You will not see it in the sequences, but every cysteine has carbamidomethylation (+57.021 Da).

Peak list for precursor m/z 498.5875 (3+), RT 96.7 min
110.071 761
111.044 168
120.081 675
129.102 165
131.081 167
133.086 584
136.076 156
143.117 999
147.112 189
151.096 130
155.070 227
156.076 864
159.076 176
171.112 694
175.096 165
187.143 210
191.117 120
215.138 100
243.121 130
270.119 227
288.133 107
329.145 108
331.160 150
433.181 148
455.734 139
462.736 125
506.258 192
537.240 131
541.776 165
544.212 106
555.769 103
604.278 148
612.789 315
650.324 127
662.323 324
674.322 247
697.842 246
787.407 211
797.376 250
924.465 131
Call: VAVNDAHLLQYNH - secure, 99%
Elemental formula: C66H100N20O20; Calculated mass: 1492.7423 Da; Precursor mass error: -1.1 ppm; Explained intensity: 57%; Backbone bonds with an ion: 10 of 12; Protein match: Galectin-3 (LGALS3, P17931); Protein's organism: Homo sapiens
Assignments:
a2	143.12
y1	156.08
imm H	110.07
b2	171.11
y11++	662.32
y10++	612.79
y5	674.32
y12++	697.84
y2	270.12
y6	787.41
imm Y	136.08
y3	433.18
y10-NH3++	604.28
y7	924.47
y7++	462.74
internal VND	329.15
y4-NH3	544.21
y9++	555.77

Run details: The sample comes from Homo sapiens. Sample details: material: colorectal tissue, microdissected cells (FFPE); clinical group: normal mucosa. The data were collected using HCD fragmentation.